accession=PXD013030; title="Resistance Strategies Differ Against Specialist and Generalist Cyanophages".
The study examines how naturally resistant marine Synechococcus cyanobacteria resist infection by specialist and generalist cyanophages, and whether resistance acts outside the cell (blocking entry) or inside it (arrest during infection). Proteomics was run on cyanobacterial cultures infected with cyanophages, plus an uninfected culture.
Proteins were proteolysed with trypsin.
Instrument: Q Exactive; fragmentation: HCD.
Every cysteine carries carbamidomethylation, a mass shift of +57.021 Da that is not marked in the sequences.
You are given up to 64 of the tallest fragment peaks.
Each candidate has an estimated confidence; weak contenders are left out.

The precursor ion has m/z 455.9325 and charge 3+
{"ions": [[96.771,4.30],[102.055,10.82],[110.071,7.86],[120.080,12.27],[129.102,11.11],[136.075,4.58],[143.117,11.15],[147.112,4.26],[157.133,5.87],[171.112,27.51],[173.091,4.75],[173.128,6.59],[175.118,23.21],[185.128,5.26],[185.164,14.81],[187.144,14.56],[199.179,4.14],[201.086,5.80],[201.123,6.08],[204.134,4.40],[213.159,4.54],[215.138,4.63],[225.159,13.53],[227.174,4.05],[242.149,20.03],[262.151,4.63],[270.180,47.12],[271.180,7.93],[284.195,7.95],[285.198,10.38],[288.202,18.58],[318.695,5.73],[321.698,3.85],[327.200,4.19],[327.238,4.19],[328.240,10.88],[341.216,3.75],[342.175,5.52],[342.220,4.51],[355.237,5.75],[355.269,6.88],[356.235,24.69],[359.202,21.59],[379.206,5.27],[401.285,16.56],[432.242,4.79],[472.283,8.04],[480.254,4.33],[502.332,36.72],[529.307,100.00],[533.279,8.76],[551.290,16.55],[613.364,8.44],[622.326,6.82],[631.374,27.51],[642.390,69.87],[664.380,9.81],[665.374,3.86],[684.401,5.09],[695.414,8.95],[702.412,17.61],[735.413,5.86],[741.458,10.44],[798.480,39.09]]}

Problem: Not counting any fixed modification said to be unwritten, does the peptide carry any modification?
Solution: Modifications to report: none.

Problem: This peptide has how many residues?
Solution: 12 amino acid residues.

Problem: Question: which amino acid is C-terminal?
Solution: That is arginine (R).

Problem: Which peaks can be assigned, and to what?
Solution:
102.055	immonium E
110.071	immonium H
175.118	y1
242.149	b2
288.202	y2
359.202	b7-18(2+)
379.206	b3
401.285	y3
480.254	b4
502.332	y4
533.279	b5-18
551.290	b5
613.364	y5-18
631.374	y5
664.380	b6
684.401	y6-18
702.412	y6
735.413	b7

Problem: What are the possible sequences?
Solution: IQHTALAETLLR, 99%

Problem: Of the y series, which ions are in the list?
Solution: y1, y2, y3, y4, y5 and y6.

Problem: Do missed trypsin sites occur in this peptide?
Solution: No, none.